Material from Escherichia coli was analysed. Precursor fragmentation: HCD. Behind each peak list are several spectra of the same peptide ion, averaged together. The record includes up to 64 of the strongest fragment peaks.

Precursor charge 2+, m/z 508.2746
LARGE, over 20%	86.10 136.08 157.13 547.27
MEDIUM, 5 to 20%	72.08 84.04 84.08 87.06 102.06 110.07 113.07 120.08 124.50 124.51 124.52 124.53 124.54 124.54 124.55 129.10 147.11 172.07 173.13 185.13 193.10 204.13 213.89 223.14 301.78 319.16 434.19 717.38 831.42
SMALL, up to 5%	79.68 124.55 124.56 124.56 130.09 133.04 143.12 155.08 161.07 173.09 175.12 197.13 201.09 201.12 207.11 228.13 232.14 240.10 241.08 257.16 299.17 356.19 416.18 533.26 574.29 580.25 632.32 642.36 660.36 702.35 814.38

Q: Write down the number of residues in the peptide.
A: A total of 10 residues.

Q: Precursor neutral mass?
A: In daltons, 1014.535, from (m/z − 1.00728) × 2.

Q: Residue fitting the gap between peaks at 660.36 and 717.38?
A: Spacing 57.02 -> glycine (G), residue mass 57.02.

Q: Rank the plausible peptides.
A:
1. AINGILDDGK (99%)

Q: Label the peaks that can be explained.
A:
84.08: imm K-NH3
86.10: imm L/I
87.06: imm N
129.10: y1-H2O
130.09: y1-NH3
147.11: y1
157.13: a2
172.07: int(NG)
185.13: b2
204.13: y2
228.13: int(IN)
299.17: b3
319.16: y3
356.19: b4
416.18: y4-H2O
434.19: y4
547.27: y5
660.36: y6
717.38: y7
831.42: y8

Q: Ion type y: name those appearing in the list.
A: y1, y2, y3, y4, y5, y6, y7 and y8.